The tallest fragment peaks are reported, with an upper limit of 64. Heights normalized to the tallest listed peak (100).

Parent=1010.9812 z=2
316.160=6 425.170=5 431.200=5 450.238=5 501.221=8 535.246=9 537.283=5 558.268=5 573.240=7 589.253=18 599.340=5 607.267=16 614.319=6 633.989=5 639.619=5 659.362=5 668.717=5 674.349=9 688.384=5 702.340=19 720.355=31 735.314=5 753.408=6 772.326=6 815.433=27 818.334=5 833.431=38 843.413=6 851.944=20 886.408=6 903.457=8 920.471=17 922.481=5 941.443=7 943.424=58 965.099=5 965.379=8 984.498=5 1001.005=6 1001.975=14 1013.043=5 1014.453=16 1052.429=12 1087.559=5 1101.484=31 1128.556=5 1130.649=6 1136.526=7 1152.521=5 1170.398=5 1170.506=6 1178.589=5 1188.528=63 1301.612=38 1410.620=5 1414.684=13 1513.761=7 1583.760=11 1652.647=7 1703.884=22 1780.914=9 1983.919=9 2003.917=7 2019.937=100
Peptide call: GTDFSVLLSSAGDSFSQFR [confident]
Modifications: none | Elemental formula: C89H133N23O31 | Mass error: -2.9 ppm | Matched intensity: 52% | Bond coverage: 10 of 18 | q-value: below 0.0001 | Protein: Cell death regulator Aven (AVEN, Q9NQS1) | Location: 138-156 | Observed mass: 2019.948 Da | Residues whose order the peaks leave open: G1-S5, D13-F15, Q17-R19
Peak assignments:
316.160=6[?] 425.170=5[?] 431.200=5[?] 450.238=5[y3] 501.221=8[?] 535.246=9[?] 537.283=5[y4] 558.268=5[?] 573.240=7[?] 589.253=18[b6-H2O] 599.340=5[?] 607.267=16[b6] 614.319=6[?] 633.989=5[?] 639.619=5[?] 659.362=5[?] 668.717=5[?] 674.349=9[?] 688.384=5[?] 702.340=19[b7-H2O] 720.355=31[b7] 735.314=5[?] 753.408=6[?] 772.326=6[?] 815.433=27[b8-H2O] 818.334=5[?] 833.431=38[b8] 843.413=6[?] 851.944=20[?] 886.408=6[y7] 903.457=8[?] 920.471=17[b9] 922.481=5[?] 941.443=7[?] 943.424=58[y8] 965.099=5[?] 965.379=8[?] 984.498=5[?] 1001.005=6[?] 1001.975=14[p-H2O++] 1013.043=5[?] 1014.453=16[y9] 1052.429=12[?] 1087.559=5[?] 1101.484=31[y10] 1128.556=5[?] 1130.649=6[?] 1136.526=7[?] 1152.521=5[?] 1170.398=5[?] 1170.506=6[y11-H2O] 1178.589=5[?] 1188.528=63[y11] 1301.612=38[y12] 1410.620=5[?] 1414.684=13[y13] 1513.761=7[y14] 1583.760=11[y15-NH3] 1652.647=7[?] 1703.884=22[?] 1780.914=9[?] 1983.919=9[?] 2003.917=7[?] 2019.937=100[?]

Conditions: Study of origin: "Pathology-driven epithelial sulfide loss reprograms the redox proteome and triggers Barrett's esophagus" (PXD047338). Sample source (organism): Homo sapiens. Conditions of this sample: material: esophageal biopsy. Proteolysis was carried out with trypsin. Tandem mass spectra were obtained on timsTOF Pro 2.